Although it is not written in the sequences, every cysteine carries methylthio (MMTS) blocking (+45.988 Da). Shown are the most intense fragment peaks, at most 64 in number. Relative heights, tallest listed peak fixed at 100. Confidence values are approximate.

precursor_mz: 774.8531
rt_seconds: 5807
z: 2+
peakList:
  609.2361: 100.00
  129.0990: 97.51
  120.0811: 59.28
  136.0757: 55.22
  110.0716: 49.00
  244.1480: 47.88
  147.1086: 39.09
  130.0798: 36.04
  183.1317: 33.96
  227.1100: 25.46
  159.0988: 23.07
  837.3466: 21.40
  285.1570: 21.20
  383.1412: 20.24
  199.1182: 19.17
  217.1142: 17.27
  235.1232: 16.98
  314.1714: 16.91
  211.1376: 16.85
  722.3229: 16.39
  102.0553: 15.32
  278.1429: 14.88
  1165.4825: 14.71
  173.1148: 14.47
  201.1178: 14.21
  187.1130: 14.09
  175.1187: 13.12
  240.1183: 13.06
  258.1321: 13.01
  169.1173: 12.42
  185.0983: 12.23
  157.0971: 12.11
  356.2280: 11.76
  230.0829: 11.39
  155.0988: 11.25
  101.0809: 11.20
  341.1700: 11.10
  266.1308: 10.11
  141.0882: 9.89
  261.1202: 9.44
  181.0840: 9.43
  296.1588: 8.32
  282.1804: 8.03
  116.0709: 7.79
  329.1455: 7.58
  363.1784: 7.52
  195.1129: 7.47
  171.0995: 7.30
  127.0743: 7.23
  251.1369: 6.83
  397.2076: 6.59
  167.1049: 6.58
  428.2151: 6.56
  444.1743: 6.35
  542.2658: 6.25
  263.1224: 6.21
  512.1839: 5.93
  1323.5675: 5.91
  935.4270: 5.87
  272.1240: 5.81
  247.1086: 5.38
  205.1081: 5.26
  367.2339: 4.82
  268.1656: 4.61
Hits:
* AGVGVDNVDIPECSK: secure, 99%
Mods: only the fixed ones; Backbone bonds with an ion: 7 of 14; Measured neutral mass: 1547.692 Da
Explained peaks: 609.2361 [y5] | 837.3466 [y7] | 285.1570 [b4] | 383.1412 [y3] | 722.3229 [y6] | 102.0553 [imm. E] | 1165.4825 [y10] | 512.1839 [y4]

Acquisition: The sample was obtained from Campylobacter jejuni subsp. jejuni 81116. Experimental condition: strain: 81116; genome: CP000814; material: cells; extract: periplasmic proteins (osmotic shock, TCA precipitation); medium: BHI with 5% fetal bovine serum; time: 16-18 h; setting: microaerobic, 37 °C. Digestion enzyme: trypsin. The instrument in this experiment was Q Exactive.